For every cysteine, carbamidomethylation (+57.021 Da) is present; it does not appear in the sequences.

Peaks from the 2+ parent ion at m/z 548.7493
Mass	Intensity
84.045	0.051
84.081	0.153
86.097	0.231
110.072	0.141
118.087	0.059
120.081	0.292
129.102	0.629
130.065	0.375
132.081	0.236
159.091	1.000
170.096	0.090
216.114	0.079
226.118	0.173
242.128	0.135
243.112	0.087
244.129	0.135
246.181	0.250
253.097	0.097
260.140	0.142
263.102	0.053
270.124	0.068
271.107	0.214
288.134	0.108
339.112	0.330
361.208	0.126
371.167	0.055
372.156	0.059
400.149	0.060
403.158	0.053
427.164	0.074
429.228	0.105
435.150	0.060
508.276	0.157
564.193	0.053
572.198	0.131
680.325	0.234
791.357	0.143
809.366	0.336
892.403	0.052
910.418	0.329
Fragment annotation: y1 = 118.087, y2 = 246.181, y3 = 361.208, y4 = 508.276, y6 = 680.325, y7 = 809.366, y8 = 910.418, b2 = 288.134, y7-H2O = 791.357, y8-H2O = 892.403, b2-H2O = 270.124, a2 = 260.140, int. DK = 244.129, int. DF = 263.102, int. GDFD = 435.150, immonium E-H2O = 84.045, immonium K-NH3 = 84.081, immonium F = 120.081, immonium W = 159.091
Candidate peptides:
- WTEGDFDKV [0.99]
Calculated monoisotopic mass: 1095.4873 Da
Precursor mass error: -3.0 ppm
Cleavages seen: 7 of 8
Neutral mass: 1095.484 Da
Cleavage: one end was not made by the enzyme
Order taken from the database: G4-D5

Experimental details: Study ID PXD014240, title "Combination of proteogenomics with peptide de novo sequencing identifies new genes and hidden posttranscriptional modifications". Sampled organism(s): Sordaria macrospora. Conditions of this sample: strain: R19027 (wild type); genotype: wild type; genome: PRJNA391581; material: mycelium; time: 7 days; medium: BMM liquid medium; method: trypsin digestion, pH 8. Cleavage enzyme: trypsin.